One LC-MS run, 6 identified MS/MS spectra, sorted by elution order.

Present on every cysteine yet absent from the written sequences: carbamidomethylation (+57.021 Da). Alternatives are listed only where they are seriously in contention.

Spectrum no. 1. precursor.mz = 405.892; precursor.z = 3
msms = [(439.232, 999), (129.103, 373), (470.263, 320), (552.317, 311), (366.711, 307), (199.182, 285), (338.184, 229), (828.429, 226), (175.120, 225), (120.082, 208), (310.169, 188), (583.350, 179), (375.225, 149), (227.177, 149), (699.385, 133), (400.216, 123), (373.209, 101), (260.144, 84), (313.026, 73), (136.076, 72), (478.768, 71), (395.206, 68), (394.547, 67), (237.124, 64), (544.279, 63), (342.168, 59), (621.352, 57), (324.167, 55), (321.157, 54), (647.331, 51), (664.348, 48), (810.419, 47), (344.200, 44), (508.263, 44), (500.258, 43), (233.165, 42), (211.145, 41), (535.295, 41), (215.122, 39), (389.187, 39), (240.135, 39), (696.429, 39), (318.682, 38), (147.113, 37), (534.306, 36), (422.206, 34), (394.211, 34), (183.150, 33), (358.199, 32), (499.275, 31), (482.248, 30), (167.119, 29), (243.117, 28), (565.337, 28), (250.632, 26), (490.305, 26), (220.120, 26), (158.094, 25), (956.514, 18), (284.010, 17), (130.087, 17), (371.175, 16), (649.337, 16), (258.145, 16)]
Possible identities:
#1 KMKEFLTYR: 99%
Theoretical neutral mass: 1214.6482 Da
Protein's organism: Homo sapiens
Measured neutral mass: 1214.654 Da
Fragment ions:
439.23: y3
552.32: y4
338.18: y2
828.43: y6
175.12: y1
120.08: immonium F
699.39: y5
400.22: prec-NH3^3+
260.14: b2
136.08: immonium Y
478.77: y7^2+
324.17: b5-NH3^2+
321.16: y2-NH3
647.33: b5-NH3
664.35: b5
810.42: y6-H2O
500.26: b4-NH3
535.30: y4-NH3
389.19: int. MKE
240.14: int. KE-H2O
534.31: y4-H2O
422.21: y3-NH3
499.28: b4-H2O
243.12: b2-NH3
250.63: b4-NH3^2+
220.12: y3^2+
158.09: y1-NH3
371.18: int. MKE-H2O
258.15: int. KE

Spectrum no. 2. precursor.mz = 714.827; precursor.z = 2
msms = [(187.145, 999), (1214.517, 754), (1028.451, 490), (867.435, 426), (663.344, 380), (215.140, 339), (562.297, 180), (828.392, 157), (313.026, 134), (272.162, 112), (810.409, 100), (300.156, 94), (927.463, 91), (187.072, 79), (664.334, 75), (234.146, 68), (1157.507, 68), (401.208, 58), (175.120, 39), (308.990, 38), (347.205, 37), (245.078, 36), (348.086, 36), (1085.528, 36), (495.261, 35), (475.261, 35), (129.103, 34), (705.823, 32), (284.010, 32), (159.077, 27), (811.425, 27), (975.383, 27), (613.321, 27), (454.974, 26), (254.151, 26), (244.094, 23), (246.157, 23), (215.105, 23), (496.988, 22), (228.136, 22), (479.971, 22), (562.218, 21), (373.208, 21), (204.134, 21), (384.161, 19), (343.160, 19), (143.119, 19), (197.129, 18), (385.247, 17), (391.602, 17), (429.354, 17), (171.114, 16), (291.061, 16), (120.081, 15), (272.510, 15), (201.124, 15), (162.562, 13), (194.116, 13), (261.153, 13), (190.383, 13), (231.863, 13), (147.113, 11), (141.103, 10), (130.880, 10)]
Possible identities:
#1 TLGECGFTSQ(deam)TAR: 85%
#2 TLGECGFTSQTAR with an M+1 precursor: 15%
A deamidated peptide is hard to tell from a heavier isotope of the unmodified one.
Theoretical neutral mass: 1427.6351 Da
Protein's organism: Homo sapiens
Measured neutral mass: 1427.639 Da
Fragment ions under the best match:
187.15: a2
1214.52: y11
1028.45: y9
215.14: b2
272.16: b3
300.16: int. LGE
187.07: int. GE
664.33: y6
401.21: b4
175.12: y1
347.21: y3
705.82: prec-H2O^2+
159.08: int. GE-CO
254.15: b3-H2O
246.16: y2
373.21: a4
143.12: int. LG-CO
197.13: b2-H2O
171.11: int. LG
120.08: immonium F

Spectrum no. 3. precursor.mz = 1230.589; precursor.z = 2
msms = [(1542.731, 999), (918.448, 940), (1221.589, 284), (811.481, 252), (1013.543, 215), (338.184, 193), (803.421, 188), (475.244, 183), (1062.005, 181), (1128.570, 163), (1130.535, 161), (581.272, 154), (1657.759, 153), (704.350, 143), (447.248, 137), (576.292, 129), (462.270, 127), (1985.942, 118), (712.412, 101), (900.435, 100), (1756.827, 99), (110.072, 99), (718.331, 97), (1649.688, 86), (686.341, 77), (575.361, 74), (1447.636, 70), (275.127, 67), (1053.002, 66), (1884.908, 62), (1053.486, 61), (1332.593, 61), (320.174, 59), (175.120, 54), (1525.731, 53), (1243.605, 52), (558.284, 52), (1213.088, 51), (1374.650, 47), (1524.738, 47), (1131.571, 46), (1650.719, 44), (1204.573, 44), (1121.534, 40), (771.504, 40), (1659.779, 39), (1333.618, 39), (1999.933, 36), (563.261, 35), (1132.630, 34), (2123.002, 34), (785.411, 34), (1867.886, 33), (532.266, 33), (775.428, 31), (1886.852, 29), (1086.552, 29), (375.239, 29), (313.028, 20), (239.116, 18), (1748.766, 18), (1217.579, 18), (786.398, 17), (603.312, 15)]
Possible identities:
#1 SLHHTQVDPAMDDSDVHISSLR: 99%
Theoretical neutral mass: 2459.1499 Da
Protein's organism: Homo sapiens
Measured neutral mass: 2459.163 Da
Fragment ions:
1542.73: y14
918.45: b8
1221.59: prec-H2O^2+
811.48: y7
1013.54: y9
338.18: b3
803.42: b7
475.24: b4
1062.01: y19^2+
1128.57: y10
1130.54: y20^2+
1657.76: y15
704.35: b6
447.25: a4
576.29: b5
462.27: y4
1985.94: y18
712.41: y6
900.44: b8-H2O
1756.83: y16
110.07: immonium H
1649.69: b15
686.34: b6-H2O
575.36: y5
1447.64: b13
275.13: int. HH
1053.00: y19-H2O^2+
1884.91: y17
1053.49: y19-NH3^2+
1332.59: b12
320.17: b3-H2O
175.12: y1
1525.73: y14-NH3
1243.61: y11
558.28: b5-H2O
1374.65: y12
1524.74: y14-H2O
1121.53: y20-H2O^2+
2123.00: y19
785.41: b7-H2O
1867.89: y17-NH3
775.43: a7
1086.55: b10
375.24: y3
239.12: int. HT
1748.77: b16
1217.58: b11
786.40: b7-NH3

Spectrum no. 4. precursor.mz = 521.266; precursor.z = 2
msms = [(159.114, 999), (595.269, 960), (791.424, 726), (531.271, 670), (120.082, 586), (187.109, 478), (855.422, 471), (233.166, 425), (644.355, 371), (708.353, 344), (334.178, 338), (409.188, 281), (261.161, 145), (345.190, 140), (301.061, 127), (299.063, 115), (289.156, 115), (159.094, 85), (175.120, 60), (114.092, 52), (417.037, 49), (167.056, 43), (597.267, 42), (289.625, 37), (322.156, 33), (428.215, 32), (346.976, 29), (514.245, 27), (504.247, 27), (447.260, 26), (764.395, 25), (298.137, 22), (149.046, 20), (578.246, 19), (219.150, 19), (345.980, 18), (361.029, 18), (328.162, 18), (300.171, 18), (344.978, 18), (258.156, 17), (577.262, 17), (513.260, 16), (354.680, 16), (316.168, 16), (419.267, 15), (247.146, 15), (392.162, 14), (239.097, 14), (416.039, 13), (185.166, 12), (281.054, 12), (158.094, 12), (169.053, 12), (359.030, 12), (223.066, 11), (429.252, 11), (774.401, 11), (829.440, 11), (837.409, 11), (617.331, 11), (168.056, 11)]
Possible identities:
#1 SVFLWSM(ox)R: 99%
Theoretical neutral mass: 1040.5113 Da
Protein's organism: Homo sapiens
Measured neutral mass: 1040.517 Da
Fragment ions:
159.11: a2
595.27: y4
791.42: y6-CH4SO
531.27: y4-CH4SO
120.08: immonium F
187.11: b2
855.42: y6
233.17: int. FL-CO
644.36: y5-CH4SO
708.35: y5
334.18: b3
409.19: y3
261.16: int. FL
345.19: y3-CH4SO
159.09: immonium W
175.12: y1
289.63: y4-NH3^2+
322.16: y2
428.22: y6^2+
447.26: b4
298.14: y4^2+
578.25: y4-NH3
219.15: int. VF-CO
300.17: int. LW
258.16: y2-CH4SO
577.26: y4-H2O
354.68: y5^2+
316.17: b3-H2O
419.27: a4
247.15: int. VF
392.16: y3-NH3
158.09: y1-NH3
429.25: b4-H2O
837.41: y6-H2O

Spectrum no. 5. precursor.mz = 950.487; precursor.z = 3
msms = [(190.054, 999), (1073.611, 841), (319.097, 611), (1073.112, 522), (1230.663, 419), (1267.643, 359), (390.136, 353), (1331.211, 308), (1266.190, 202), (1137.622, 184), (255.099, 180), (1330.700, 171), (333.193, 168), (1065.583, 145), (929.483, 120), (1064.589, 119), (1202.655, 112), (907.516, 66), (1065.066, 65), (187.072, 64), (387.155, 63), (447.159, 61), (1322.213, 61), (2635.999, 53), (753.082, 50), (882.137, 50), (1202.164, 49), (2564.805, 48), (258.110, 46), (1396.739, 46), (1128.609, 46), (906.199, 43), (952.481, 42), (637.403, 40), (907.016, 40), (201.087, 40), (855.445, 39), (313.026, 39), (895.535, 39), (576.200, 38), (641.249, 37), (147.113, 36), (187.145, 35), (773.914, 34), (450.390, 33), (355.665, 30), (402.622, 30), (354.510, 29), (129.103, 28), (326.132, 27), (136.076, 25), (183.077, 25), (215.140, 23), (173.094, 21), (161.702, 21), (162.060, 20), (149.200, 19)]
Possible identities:
#1 (ac)-M(ox)EAGEEPLLLAELKPGRPHQFDWK: 90%
Theoretical neutral mass: 2848.4218 Da
Protein's organism: Homo sapiens
Measured neutral mass: 2848.439 Da
Fragment ions:
190.05: b1
1073.61: y18^2+ isotope
319.10: b2
1073.11: y18^2+
1230.66: y21^2+
1267.64: y10
390.14: b3
1331.21: y23^2+ isotope
1266.19: y22^2+
1137.62: y19^2+
255.10: b2-CH4SO
1330.70: y23^2+
333.19: y2
1064.59: y18-NH3^2+
1202.66: y20^2+ isotope
187.07: int. GE
387.16: int. EAGE
447.16: b4
1322.21: y23-NH3^2+
1202.16: y20^2+
258.11: int. EAG
1128.61: y19-H2O^2+
201.09: int. EA
576.20: b5
641.25: b6-CH4SO
147.11: y1
129.10: y1-H2O
183.08: int. EA-H2O
173.09: int. EA-CO
162.06: a1

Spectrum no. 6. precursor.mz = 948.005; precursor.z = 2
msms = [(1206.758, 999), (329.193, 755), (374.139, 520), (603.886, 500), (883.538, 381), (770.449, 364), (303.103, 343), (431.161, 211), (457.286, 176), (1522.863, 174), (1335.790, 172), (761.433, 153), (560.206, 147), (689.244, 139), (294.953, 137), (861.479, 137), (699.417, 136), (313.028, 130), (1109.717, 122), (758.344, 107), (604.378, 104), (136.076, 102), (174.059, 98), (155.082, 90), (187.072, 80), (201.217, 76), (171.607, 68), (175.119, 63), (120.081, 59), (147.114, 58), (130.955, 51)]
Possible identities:
#1 (ac)-MEAGEEPLLLAELKPGR: 99%
Theoretical neutral mass: 1893.9870 Da
Protein's organism: Homo sapiens
Measured neutral mass: 1893.995 Da
Fragment ions:
1206.76: y11
329.19: y3
374.14: b3
603.89: y11^2+
883.54: y8
770.45: y7
303.10: b2
431.16: b4
457.29: y4
1335.79: y12
761.43: y14^2+
560.21: b5
689.24: b6
861.48: y16^2+
699.42: y6
1109.72: y10
174.06: b1
155.08: int. PG
187.07: int. GE
175.12: y1

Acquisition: Organism of origin: Homo sapiens. Peptides were generated by digestion with trypsin. Frag. method: HCD.